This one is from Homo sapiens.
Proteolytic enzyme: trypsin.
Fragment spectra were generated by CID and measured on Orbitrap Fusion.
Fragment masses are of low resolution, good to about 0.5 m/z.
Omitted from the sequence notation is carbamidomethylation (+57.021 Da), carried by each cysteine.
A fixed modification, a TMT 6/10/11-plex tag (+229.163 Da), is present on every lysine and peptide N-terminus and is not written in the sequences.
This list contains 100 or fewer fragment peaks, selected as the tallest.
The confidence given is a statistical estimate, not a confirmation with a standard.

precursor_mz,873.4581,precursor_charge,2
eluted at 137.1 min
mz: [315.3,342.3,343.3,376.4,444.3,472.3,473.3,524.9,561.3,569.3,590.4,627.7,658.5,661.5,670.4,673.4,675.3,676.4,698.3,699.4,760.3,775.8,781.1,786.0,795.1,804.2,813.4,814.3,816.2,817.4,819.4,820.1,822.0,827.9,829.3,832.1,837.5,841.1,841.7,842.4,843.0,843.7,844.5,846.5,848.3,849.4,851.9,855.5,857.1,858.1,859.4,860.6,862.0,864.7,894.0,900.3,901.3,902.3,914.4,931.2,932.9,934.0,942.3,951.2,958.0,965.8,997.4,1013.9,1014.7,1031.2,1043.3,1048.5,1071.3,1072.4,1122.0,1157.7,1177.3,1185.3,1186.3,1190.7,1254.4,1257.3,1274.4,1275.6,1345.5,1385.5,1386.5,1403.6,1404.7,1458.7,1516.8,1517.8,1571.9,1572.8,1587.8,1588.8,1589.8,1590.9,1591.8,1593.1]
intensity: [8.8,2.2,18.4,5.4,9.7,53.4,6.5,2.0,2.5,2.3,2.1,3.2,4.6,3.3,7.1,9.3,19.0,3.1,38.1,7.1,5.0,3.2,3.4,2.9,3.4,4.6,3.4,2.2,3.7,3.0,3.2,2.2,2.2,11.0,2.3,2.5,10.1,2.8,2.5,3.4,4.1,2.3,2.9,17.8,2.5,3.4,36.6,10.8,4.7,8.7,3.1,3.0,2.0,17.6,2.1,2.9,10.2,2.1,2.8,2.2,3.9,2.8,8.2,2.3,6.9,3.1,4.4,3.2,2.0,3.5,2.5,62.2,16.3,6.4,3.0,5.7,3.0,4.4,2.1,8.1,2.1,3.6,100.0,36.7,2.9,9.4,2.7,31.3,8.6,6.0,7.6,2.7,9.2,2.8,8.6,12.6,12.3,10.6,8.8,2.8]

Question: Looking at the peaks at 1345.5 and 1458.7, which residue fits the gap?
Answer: For a gap of 113.2, the match is leucine or isoleucine (L/I), with residue mass 113.1.

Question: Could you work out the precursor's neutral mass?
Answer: 1744.902 Da; that is (m/z − 1.00728) times 2.

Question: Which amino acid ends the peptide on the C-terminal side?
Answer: R, arginine.

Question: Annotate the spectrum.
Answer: 561.3 (y4); 675.3 (y5 +N); 1048.5 (y8 +PFE); 1274.4 (y10 +PE); 1403.6 (y11 +E); 343.3 (b1 +I); 472.3 (b2 +E); 569.3 (b3 +P); 698.3 (b4 +E); 942.3 (b6 +PF); 1071.3 (b7 +E); 1345.5 (b9 +NC); 1458.7 (b10 +L); 1571.9 (b11 +L); 1385.5 (y11-H2O); 315.3 (a1); 444.3 (a2); 670.4 (a4); 864.7 (precursor-H2O++); 473.3 (b2 M+1); 676.4 (y5 M+1); 699.4 (b4 M+1); 1072.4 (b7 M+1); 1404.7 (y11 M+1); 1572.8 (b11 M+1)

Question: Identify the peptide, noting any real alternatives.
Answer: IEPEPFENCLLR
How sure: near certain

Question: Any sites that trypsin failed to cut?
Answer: It has none.

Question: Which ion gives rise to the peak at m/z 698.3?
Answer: Ion: b4. m/z: 698.3. Corresponds to the first 4 residues (IEPE), charge 1+.

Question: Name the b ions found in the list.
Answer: b1, b2, b3, b4, b6, b7, b9, b10 and b11.